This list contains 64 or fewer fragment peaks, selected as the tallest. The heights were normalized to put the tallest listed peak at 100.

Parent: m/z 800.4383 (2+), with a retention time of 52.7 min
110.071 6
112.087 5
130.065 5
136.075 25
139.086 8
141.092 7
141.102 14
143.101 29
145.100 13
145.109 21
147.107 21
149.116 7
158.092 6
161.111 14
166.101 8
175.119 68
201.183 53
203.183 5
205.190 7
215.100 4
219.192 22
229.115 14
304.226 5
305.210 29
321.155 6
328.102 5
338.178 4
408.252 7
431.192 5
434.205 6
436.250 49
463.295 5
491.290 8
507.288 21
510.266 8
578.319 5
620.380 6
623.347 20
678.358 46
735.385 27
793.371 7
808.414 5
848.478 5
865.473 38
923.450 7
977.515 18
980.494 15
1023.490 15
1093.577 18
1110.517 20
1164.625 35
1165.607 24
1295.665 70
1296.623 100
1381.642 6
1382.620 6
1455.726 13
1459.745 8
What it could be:
* [iTRAQ8plex]-MALDIEIATYR [0.99]
PTMs: an iTRAQ 8-plex tag on the N-terminus
Theoretical neutral mass: 1598.8645 Da
Precursor mass error: -1.5 ppm
Backbone bonds with an ion: 9 of 10
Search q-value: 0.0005
Identified fragments: imm(R-NH3) (112.087); imm(Y) (136.075); y1-NH3 (158.092); y1 (175.119); whole tag (305.210); y2-NH3 (321.155); y2 (338.178); a1 (408.252); b1 (436.250); b2 (507.288); y4 (510.266); b3 (620.380); y5 (623.347); b4 (735.385); b5 (848.478); y7 (865.473); b6 (977.515); y8 (980.494); y9 (1093.577); y10 (1164.625)

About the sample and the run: Proteins were subjected to digestion with trypsin. The instrument used was Q Exactive.